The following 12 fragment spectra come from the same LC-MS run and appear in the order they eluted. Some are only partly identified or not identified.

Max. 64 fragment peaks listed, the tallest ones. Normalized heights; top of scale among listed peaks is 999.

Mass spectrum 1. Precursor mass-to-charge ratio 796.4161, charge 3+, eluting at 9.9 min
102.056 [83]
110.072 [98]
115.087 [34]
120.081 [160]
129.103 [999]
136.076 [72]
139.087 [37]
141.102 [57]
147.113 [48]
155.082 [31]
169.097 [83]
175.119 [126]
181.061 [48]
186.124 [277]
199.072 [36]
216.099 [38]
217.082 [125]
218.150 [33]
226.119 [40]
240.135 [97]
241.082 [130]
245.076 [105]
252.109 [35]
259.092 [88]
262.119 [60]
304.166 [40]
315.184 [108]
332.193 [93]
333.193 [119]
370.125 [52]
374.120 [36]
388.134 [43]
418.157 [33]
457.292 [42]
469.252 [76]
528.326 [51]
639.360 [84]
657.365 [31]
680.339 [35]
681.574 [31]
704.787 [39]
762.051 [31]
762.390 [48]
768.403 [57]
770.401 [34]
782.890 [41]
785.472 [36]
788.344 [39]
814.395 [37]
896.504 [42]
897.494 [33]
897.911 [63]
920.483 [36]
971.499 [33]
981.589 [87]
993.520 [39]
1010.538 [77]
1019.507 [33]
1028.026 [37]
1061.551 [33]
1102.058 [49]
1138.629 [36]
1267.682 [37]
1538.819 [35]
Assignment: GKFNTSDVSAIEKNKEGLHNAK (near certain, 99%)
Calculated monoisotopic mass: 2386.2241 Da | Matched intensity: 55% | Bond coverage: 14 of 21 | Protein match: Hexokinase-1 (HK1, P19367) | Location: 332-353
Fragment matches: 129.103 (y1-H2O), 186.124 (b2), 120.081 (Imm-F), 333.193 (b3), 315.184 (b3-H2O), 110.072 (Imm-H), 332.193 (y3), 639.360 (y6), 102.056 (Imm-E), 169.097 (b2-NH3), 1010.538 (y9), 469.252 (y4), 768.403 (y7), 147.113 (y1), 896.504 (y8), 993.520 (y9-NH3), 1267.682 (y11), 1028.026 (y19++), 920.483 (y17++), 1138.629 (y10), 1538.819 (y14), 418.157 (NTSD internal), 218.150 (y2)

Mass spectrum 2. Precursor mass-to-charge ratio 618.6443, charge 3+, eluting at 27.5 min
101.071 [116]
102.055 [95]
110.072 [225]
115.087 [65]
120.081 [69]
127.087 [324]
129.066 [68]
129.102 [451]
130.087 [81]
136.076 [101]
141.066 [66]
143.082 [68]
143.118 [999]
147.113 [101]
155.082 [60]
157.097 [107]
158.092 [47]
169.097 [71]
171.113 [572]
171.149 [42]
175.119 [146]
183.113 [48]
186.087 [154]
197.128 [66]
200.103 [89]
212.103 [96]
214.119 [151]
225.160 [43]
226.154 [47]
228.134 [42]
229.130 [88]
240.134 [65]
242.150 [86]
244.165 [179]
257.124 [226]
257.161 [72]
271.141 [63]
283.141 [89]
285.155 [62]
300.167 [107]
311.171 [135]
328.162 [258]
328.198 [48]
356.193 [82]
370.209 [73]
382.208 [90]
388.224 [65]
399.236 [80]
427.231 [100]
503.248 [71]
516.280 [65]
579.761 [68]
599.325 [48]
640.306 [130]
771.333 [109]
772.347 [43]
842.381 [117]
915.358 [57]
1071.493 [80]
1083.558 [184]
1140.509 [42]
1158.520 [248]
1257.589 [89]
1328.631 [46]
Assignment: AVVGGAAAVSTQAMHN[+0.9840]GSPK (near certain, 99%)
Calculated monoisotopic mass: 1852.9101 Da | Matched intensity: 63% | Bond coverage: 12 of 19 | Protein match: Leucine-rich repeat and calponin homology domain-containing protein 4 (LRCH4, O75427) | Location: 440-459
Fragment matches: 143.118 (a2), 171.113 (b2), 129.102 (y1-H2O), 1158.520 (y11), 257.124 (GGAA internal), 110.072 (Imm-H), 244.165 (y2), 186.087 (GGA internal), 214.119 (VGG internal), 640.306 (y6), 842.381 (y8), 101.071 (Imm-Q), 771.333 (y7), 157.097 (y3-H2O++), 147.113 (y1), 200.103 (QA internal), 1257.589 (y12), 242.150 (AAV internal), 130.087 (y1-NH3), 1071.493 (y10), 370.209 (y4-H2O), 503.248 (y5), 129.066 (GA internal), 579.761 (y11++), 143.082 (AA internal), 115.087 (AA-CO internal), 388.224 (y4), 271.141 (GAAA internal), 285.155 (VGGA internal), 226.154 (y2-H2O), 1328.631 (y13), 1140.509 (y11-H2O)

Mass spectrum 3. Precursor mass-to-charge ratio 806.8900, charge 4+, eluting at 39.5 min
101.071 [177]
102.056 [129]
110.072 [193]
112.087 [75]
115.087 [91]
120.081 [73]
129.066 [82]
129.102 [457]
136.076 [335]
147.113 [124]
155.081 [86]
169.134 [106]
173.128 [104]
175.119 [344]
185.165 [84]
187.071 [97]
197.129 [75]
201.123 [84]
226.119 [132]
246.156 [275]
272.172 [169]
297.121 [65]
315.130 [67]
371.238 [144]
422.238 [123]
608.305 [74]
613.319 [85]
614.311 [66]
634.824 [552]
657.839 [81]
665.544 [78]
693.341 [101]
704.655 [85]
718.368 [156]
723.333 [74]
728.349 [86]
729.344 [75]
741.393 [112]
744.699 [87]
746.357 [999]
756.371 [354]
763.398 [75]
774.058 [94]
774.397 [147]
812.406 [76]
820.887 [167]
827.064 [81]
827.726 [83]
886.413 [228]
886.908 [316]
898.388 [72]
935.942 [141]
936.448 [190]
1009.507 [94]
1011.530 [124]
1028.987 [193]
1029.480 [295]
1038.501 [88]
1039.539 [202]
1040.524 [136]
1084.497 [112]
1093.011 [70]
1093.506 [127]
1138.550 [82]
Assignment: RPQYSNPPVQGEVMEGADNQGAGEQGRPVR isolated at M+1 (very likely, 90%)
Calculated monoisotopic mass: 3222.5225 Da | Matched intensity: 64% | Bond coverage: 10 of 29 | Protein match: Y-box-binding protein 1 (YBX1, P67809) | Location: 205-234
Fragment matches: 746.357 (b6), 634.824 (y12++), 756.371 (y15++), 175.119 (y1), 136.076 (Imm-Y), 886.908 (y17++ isotope), 1029.480 (y20++ isotope), 886.413 (y17++), 1039.539 (b9), 1028.987 (y20++), 936.448 (y18++ isotope), 101.071 (Imm-Q), 820.887 (y16++), 371.238 (y3), 935.942 (y18++), 226.119 (PQ internal), 102.056 (Imm-E), 1093.506 (y21++ isotope), 1011.530 (a9), 422.238 (PPVQ internal), 1084.497 (y21-NH3++), 169.134 (PV-CO internal), 187.071 (GE internal), 1009.507 (y10-NH3), 728.349 (b6-H2O), 129.066 (GA internal), 112.087 (Imm-R-NH3), 729.344 (b6-NH3), 197.129 (PV internal), 608.305 (PPVQGE internal), 1093.011 (y21++), 315.130 (QGE internal), 614.311 (b5-H2O), 297.121 (QGE-H2O internal)

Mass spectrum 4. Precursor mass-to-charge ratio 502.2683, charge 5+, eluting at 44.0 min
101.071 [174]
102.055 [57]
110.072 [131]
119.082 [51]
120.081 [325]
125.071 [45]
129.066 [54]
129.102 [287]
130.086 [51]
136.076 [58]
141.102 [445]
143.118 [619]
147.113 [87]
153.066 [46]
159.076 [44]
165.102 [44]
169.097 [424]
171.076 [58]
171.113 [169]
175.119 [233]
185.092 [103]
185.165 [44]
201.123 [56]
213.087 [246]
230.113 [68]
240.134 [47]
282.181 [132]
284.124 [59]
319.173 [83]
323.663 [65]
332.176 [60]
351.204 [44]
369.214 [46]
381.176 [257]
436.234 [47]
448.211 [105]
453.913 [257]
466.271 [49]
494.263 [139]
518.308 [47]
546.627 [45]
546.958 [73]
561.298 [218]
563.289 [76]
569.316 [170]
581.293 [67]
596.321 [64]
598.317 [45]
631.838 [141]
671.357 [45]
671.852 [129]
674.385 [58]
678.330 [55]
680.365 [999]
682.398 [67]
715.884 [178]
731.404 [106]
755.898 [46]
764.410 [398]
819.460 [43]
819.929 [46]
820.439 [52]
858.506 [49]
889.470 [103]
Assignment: GLPDPALSTQPAPASREHLGSHIR (very likely, 90%)
Calculated monoisotopic mass: 2506.3041 Da | Matched intensity: 72% | Bond coverage: 10 of 23 | Protein match: Pro-interleukin-16 (IL16, Q14005) | Location: 808-831
Fragment matches: 680.365 (y12++), 143.118 (a2), 141.102 (PA-CO internal), 169.097 (PA internal), 764.410 (y14++), 453.913 (y12+++), 381.176 (PDPA internal), 213.087 (PD internal), 175.119 (y1), 715.884 (y13++), 101.071 (Imm-Q), 569.316 (y5), 171.113 (b2), 631.838 (y11++), 494.263 (PDPAL internal), 282.181 (PAL internal), 110.072 (Imm-H), 671.852 (y12-NH3++), 185.092 (PD-CO internal), 230.113 (TQ internal), 682.398 (y6), 581.293 (PDPALS internal), 596.321 (y10++), 284.124 (DPA internal), 102.055 (Imm-E), 201.123 (LS internal), 678.330 (PASREH internal), 240.134 (APA internal), 369.214 (PALS internal), 755.898 (y14-NH3++), 819.929 (y15-NH3++), 671.357 (y12-H2O++), 598.317 (PALSTQ internal), 159.076 (AS internal), 819.460 (y7)
Looks chimeric with: LGTGLLESGR (2+), giving 319.173 (y3), 448.211 (y4), 561.298 (y5), 674.385 (y6), 731.404 (y7), 889.470 (y9)

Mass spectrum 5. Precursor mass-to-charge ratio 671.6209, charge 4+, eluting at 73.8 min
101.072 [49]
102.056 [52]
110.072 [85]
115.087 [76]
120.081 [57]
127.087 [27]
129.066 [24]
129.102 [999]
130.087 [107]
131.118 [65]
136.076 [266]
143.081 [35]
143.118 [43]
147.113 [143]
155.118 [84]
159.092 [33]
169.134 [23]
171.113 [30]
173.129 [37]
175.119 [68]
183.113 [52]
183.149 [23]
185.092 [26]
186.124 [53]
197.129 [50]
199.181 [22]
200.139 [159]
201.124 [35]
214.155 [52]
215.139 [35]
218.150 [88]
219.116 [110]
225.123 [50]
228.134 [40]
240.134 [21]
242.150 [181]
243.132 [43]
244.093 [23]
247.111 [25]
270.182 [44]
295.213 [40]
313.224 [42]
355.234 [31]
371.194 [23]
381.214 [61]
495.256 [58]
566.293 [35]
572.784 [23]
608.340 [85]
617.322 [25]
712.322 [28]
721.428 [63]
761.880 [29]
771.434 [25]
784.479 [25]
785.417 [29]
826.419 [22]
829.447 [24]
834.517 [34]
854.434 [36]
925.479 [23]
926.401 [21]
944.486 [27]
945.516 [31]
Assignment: AKLQIELGKC[+57.0215]KAEHDQLLLNYAK (very likely, 90%)
Calculated monoisotopic mass: 2682.4527 Da | Matched intensity: 60% | Bond coverage: 10 of 22 | Protein match: Lamin-B1 (LMNB1, P20700) | Location: 101-123
Fragment matches: 129.102 (y1-H2O), 136.076 (Imm-Y), 200.139 (b2), 147.113 (y1), 130.087 (y1-NH3), 218.150 (y2), 110.072 (Imm-H), 608.340 (y5), 721.428 (y6), 381.214 (y3), 495.256 (y4), 183.113 (b2-NH3), 102.056 (Imm-E), 101.072 (Imm-Q), 313.224 (b3), 295.213 (b3-H2O), 201.124 (y2-NH3), 834.517 (y7), 355.234 (LQI internal), 944.486 (y16++), 617.322 (b16+++), 925.479 (b16++), 371.194 (QIE internal)

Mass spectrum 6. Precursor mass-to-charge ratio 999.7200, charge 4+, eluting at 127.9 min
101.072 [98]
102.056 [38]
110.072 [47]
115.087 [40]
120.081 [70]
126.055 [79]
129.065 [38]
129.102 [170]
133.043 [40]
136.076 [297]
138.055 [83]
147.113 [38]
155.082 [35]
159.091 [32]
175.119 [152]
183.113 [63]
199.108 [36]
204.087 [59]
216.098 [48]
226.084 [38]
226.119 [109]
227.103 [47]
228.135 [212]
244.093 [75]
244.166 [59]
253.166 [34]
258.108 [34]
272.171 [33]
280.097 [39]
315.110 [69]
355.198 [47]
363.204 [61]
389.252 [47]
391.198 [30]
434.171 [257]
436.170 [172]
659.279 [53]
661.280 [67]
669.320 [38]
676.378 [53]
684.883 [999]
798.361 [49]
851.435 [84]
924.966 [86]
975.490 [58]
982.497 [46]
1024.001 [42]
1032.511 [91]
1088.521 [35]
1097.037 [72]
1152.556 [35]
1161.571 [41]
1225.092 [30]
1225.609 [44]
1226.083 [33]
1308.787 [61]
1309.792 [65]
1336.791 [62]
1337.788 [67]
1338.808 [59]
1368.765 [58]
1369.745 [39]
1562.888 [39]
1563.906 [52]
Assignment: AGVYPEKDQAENEDGAQENTFSMDPQLERQVETIR isolated at M+1 (very likely, 85%) or other (long shot, 15%)
Calculated monoisotopic mass: 3993.8287 Da | Matched intensity: 59% | Bond coverage: 12 of 34 | Protein match: Dynamin-2 (DNM2, P50570) | Location: 623-657
Fragment matches: 684.883 (y11++), 136.076 (Imm-Y), 228.135 (b3), 175.119 (y1), 226.119 (PQ internal), 101.072 (a2), 1032.511 (y17++), 924.966 (y15++), 851.435 (y14++), 244.093 (DQ internal), 1097.037 (y18++), 120.081 (Imm-F), 363.204 (a4), 975.490 (y16++), 1368.765 (y11), 676.378 (y11-NH3++), 216.098 (NT internal), 227.103 (PE internal), 355.198 (PEK internal), 389.252 (y3), 1024.001 (y17-NH3++), 129.065 (b2), 669.320 (PEKDQA internal), 102.056 (Imm-E), 199.108 (PE-CO internal), 1088.521 (y18-NH3++), 1152.556 (y19-NH3++), 258.108 (QE internal), 391.198 (b4), 1225.092 (y21++)

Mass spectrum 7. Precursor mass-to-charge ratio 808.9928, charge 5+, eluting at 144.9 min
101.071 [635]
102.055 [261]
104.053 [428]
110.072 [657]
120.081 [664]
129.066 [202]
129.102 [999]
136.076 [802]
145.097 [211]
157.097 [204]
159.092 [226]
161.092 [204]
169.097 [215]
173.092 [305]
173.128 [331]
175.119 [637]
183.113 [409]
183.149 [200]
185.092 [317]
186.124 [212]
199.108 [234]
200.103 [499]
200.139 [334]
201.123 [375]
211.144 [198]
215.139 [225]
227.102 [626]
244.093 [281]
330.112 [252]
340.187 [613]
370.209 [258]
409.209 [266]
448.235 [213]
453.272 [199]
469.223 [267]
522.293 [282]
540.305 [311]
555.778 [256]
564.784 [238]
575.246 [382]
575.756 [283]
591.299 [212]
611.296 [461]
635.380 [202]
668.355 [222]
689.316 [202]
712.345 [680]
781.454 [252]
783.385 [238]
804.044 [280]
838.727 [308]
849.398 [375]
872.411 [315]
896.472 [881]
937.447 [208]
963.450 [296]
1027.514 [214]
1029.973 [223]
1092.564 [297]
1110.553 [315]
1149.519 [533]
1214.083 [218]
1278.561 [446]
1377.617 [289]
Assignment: IPEISIQDMTAQVTSPSGKTHEAEIVEGENHTYC[+57.0215]IR (near certain, 98%)
Calculated monoisotopic mass: 4039.9255 Da | Matched intensity: 70% | Bond coverage: 19 of 35 | Protein match: Filamin-A (FLNA, P21333) | Location: 2166-2201
Fragment matches: 896.472 (b8), 136.076 (Imm-Y), 712.345 (y5), 110.072 (Imm-H), 175.119 (y1), 101.071 (Imm-Q), 227.102 (PE internal), 340.187 (b3), 1149.519 (y9), 200.103 (AQ internal), 611.296 (y4), 1278.561 (y10), 104.053 (Imm-M), 183.113 (IS-H2O internal), 201.123 (IS internal), 849.398 (y6), 173.128 (IS-CO internal), 185.092 (SP internal), 872.411 (y23+++), 1110.553 (b31+++), 540.305 (b5), 838.727 (y22+++), 173.092 (TA internal), 963.450 (y7), 1377.617 (y11), 522.293 (b5-H2O), 244.093 (QD internal), 102.055 (Imm-E), 370.209 (PSGK internal), 781.454 (b7), 199.108 (PE-CO internal), 1214.083 (y21++), 1027.514 (b9), 448.235 (y3), 186.124 (GK internal), 145.097 (TA-CO internal), 157.097 (SP-CO internal), 635.380 (b6-H2O), 689.316 (y11++), 183.149 (a2), 453.272 (b4), 211.144 (b2)

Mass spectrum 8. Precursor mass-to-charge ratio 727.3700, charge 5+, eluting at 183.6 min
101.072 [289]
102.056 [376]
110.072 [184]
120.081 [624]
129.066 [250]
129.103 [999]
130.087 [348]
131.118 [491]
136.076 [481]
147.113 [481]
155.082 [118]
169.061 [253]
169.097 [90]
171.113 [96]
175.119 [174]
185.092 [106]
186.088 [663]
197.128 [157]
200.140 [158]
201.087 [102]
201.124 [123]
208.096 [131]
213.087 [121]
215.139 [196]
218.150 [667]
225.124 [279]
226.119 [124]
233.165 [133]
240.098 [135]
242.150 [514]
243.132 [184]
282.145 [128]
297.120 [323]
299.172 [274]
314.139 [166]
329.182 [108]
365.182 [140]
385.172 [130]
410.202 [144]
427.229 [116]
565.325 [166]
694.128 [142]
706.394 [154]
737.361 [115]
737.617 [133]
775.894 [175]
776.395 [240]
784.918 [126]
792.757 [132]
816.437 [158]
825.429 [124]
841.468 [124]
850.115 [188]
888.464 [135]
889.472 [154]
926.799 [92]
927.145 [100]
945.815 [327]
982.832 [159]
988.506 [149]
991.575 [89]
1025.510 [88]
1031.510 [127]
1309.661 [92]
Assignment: LQGQLEQGDDTAAERLEKVYEELRATGAAAAEAK isolated at M+1 (very likely, 90%)
Calculated monoisotopic mass: 3630.8125 Da | Matched intensity: 53% | Bond coverage: 16 of 33 | Protein match: ATP-binding cassette sub-family F member 1 (ABCF1, Q8NE71) | Location: 397-430
Fragment matches: 129.103 (y1-H2O), 218.150 (y2), 242.150 (b2), 136.076 (Imm-Y), 147.113 (y1), 102.056 (Imm-E), 130.087 (y1-NH3), 945.815 (y27+++), 101.072 (Imm-Q), 225.124 (b2-NH3), 299.172 (b3), 776.395 (y15++ isotope), 850.115 (y24+++), 775.894 (y15++), 565.325 (y12++), 200.140 (y2-H2O), 816.437 (y23+++), 889.472 (y17++), 410.202 (b4-NH3), 888.464 (y25+++), 792.757 (y22+++), 282.145 (b3-NH3), 1031.510 (y29+++), 825.429 (y16++), 201.124 (y2-NH3), 427.229 (b4), 329.182 (y3-H2O), 926.799 (y26+++)

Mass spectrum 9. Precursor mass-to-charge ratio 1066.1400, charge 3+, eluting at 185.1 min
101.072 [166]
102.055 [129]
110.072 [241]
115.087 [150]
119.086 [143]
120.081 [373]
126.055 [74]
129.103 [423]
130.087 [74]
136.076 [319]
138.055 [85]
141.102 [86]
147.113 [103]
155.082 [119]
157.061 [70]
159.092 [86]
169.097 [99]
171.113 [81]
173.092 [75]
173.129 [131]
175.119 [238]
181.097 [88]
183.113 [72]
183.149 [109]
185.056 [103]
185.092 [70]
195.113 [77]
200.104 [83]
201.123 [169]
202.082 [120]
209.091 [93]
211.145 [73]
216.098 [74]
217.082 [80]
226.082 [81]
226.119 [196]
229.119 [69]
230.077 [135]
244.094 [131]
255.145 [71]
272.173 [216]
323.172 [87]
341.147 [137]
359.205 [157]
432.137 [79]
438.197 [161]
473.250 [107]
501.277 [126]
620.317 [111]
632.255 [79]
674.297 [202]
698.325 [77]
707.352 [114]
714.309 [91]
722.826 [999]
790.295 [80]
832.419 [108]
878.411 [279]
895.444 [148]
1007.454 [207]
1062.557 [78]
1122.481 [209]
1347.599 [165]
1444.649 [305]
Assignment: DNSDFDLLTVSETANEPPQDEGNSFNSPR isolated at M+1 (very likely, 90%)
Calculated monoisotopic mass: 3194.3912 Da | Matched intensity: 66% | Bond coverage: 13 of 28 | Protein match: Eukaryotic translation initiation factor 3 subunit D (EIF3D, O15371) | Location: 282-310
Fragment matches: 722.826 (y13++), 120.081 (Imm-F), 1444.649 (y13), 878.411 (y8), 175.119 (y1), 272.173 (y2), 1122.481 (y10), 1007.454 (y9), 674.297 (y12++), 226.119 (PQ internal), 201.123 (TV internal), 101.072 (Imm-Q), 1347.599 (y12), 438.197 (NEPP internal), 359.205 (y3), 341.147 (NEP internal), 230.077 (b2), 173.129 (TV-CO internal), 244.094 (NE internal), 102.055 (Imm-E), 202.082 (a2), 155.082 (TA-H2O internal), 707.352 (y6), 620.317 (y5), 473.250 (y4), 714.309 (y13-NH3++), 323.172 (PPQ internal), 226.082 (NE-H2O internal), 790.295 (b7-NH3), 217.082 (SE internal), 432.137 (b4), 195.113 (PP internal), 173.092 (TA internal), 216.098 (NE-CO internal), 183.113 (TV-H2O internal), 255.145 (y2-NH3), 185.092 (SP internal), 229.119 (DL internal)

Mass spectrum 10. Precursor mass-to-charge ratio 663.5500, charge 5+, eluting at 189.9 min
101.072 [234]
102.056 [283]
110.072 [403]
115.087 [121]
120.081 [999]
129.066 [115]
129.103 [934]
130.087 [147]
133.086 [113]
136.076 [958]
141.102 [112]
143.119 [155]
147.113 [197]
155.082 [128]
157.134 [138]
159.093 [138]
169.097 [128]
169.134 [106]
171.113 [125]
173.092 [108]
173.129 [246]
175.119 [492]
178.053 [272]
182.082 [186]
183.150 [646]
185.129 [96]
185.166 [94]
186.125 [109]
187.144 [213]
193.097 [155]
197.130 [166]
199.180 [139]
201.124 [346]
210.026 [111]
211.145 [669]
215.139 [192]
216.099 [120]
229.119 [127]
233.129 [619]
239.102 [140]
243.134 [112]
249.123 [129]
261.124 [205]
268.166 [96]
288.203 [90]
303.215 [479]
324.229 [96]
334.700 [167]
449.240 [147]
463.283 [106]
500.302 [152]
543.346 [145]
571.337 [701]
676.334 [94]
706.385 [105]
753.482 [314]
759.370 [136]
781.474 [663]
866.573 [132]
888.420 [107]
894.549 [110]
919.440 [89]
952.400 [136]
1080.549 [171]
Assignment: RFPVAPLIPYPLITKEDINAIEM[+15.9949]EEDKR (very likely, 90%)
Calculated monoisotopic mass: 3312.7428 Da | Matched intensity: 39% | Bond coverage: 10 of 27 | Protein match: RNA-binding protein 25 (RBM25, P49756) | Location: 247-274
Fragment matches: 120.081 (Imm-F), 136.076 (Imm-Y), 571.337 (b5), 781.474 (b7), 175.119 (y1), 303.215 (y2), 753.482 (a7), 102.056 (Imm-E), 1080.549 (y18++), 334.700 (b6++), 500.302 (b4), 952.400 (y7), 759.370 (y6-CH4SO), 894.549 (b8), 268.166 (PVA internal), 324.229 (PLI internal), 676.334 (y5)

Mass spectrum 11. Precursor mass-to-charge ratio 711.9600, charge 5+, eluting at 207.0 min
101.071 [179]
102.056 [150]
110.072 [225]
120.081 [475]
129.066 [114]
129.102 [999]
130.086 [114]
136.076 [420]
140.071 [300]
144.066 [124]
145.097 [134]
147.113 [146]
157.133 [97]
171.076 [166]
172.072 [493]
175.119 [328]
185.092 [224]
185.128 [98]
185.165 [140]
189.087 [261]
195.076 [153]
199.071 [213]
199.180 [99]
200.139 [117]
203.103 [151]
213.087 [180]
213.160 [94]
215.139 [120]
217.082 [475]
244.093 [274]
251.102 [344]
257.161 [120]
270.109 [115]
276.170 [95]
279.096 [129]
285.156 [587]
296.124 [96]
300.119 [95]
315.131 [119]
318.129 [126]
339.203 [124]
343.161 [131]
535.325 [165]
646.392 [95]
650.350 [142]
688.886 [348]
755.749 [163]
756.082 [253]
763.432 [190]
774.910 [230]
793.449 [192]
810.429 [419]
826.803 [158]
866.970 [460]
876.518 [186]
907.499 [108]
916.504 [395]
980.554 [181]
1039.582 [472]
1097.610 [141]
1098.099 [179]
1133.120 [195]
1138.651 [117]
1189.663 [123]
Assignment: ETTDTDTADQ[+0.9840]VIASFKVLAGDKNFITAEELRR (toss-up, 60%) or ETTDTDTADQVIASFKVLAGDKNFITAEELRR isolated at M+1 (long shot, 30%)
Either deamidation, or the instrument picked a heavier isotope.
Protein match: Alpha-actinin-4 (ACTN4, O43707) | Location: 838-869
Fragment matches, taking the likeliest candidate: 120.081 (Imm-F), 866.970 (y15++), 810.429 (y14++), 916.504 (y16++), 688.886 (y11++), 175.119 (y1), 244.093 (AGD internal), 756.082 (y20+++ isotope), 774.910 (y13++), 1133.120 (y20++), 793.449 (y21+++), 980.554 (y17++), 213.087 (b2-H2O), 755.749 (y20+++), 203.103 (a2), 102.056 (a1), 1097.610 (y19++), 318.129 (TTD internal), 1189.663 (y21++), 907.499 (y16-H2O++), 300.119 (TTD-H2O internal)

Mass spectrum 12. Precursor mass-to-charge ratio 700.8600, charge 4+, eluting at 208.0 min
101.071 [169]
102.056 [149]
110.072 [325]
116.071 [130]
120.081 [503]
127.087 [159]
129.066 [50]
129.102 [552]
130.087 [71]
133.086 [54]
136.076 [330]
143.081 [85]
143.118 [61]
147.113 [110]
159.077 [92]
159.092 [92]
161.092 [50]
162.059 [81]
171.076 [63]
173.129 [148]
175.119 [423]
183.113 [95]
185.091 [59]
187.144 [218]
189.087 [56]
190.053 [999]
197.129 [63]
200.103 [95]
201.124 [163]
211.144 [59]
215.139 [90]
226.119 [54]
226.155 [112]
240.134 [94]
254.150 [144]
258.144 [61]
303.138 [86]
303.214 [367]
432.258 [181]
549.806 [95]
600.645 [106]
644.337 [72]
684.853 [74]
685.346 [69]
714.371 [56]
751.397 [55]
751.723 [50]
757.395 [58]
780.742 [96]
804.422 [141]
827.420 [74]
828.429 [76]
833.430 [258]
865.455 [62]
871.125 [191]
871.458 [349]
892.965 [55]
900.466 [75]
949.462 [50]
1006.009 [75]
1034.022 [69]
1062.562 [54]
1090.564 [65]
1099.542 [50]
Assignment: [+42.0106]-M[+15.9949]ISAAQLLDELMGRDRNLAPDEKR (very likely, 90%)
Calculated monoisotopic mass: 2799.4007 Da | Matched intensity: 44% | Bond coverage: 11 of 23 | Protein match: Luc7-like protein 3 (LUC7L3, O95232) | Location: 1-24
Fragment matches: 190.053 (b1), 175.119 (y1), 303.214 (y2), 871.458 (y23+++ isotope), 833.430 (y22+++), 871.125 (y23+++), 432.258 (y3), 101.071 (Imm-Q), 102.056 (Imm-E), 804.422 (y21+++), 600.645 (y15+++), 780.742 (y20+++), 549.806 (y9++), 303.138 (b2), 162.059 (a1), 900.466 (y15++), 1006.009 (y17-NH3++), 644.337 (y5), 714.371 (y18+++), 949.462 (y16-NH3++)

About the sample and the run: The analysed material came from Homo sapiens. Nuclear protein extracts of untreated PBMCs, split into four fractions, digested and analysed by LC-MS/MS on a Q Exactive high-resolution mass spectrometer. Sample conditions: material: peripheral blood mononuclear cells; treatment: untreated control; extract: nuclear proteins; method: Q Exactive LC-MS/MS. The peptides come from proteins digested with trypsin. MS2 fragmentation method: HCD.